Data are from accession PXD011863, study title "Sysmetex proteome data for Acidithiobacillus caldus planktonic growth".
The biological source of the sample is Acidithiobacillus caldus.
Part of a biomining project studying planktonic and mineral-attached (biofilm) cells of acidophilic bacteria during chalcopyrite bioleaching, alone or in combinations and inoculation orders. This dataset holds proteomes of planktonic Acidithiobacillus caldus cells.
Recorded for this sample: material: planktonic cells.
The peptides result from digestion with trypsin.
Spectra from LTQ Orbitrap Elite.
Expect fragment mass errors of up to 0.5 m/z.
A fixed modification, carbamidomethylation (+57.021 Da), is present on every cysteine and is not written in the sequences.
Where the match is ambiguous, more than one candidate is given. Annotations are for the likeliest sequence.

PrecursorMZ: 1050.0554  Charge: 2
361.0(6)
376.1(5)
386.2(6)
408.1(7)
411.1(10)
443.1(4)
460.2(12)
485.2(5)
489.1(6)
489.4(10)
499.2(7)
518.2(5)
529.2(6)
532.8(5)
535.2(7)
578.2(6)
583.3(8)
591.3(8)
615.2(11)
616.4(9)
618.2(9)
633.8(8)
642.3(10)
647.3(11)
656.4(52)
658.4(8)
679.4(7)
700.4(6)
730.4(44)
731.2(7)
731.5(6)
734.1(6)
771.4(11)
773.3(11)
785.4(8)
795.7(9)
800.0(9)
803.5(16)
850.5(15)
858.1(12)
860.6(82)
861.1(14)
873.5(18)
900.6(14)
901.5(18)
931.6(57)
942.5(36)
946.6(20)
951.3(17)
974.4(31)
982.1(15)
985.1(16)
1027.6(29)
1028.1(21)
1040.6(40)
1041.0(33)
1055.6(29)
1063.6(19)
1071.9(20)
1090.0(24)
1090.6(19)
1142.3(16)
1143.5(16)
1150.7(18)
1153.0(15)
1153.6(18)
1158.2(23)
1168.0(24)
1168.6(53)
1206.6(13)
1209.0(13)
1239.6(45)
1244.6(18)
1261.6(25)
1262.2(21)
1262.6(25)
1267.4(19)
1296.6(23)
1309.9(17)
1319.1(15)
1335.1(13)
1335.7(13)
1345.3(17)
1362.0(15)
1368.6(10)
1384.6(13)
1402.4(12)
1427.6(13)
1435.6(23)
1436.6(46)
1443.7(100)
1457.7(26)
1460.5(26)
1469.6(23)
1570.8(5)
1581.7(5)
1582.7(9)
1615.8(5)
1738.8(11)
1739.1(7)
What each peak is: {"460.2": "y4", "656.4": "y6", "803.5": "y7", "860.6": "y8", "931.6": "y9", "1457.7": "y14", "1570.8": "y15", "529.2": "b5", "642.3": "b6", "771.4": "b7", "942.5": "b9", "1055.6": "b10", "1168.6": "b11", "1239.6": "b12", "1296.6": "b13", "1443.7": "b14", "1738.8": "b17", "785.4": "y7-H2O", "1150.7": "b11-H2O", "1027.6": "y10-NH3 or a10", "1040.6": "parent-H2O²⁺"}
Likeliest peptide: (carb)-GVEEALENGIIAGFPVVDVK (highly likely, 90%)
Elemental formula: C94H151N23O31 | Calculated mass: 2098.0946 Da | Precursor error: +0.8 ppm | Explained intensity: 37% | Protein: Elongation factor G (fusA, A0A1E7YXP9) | Protein positions: 551-570 | Species: Acidithiobacillus caldus | Precursor neutral mass: 2098.096 Da | Order not shown by the fragments: G1-A5, N8-G9, P15-V16, D18-K20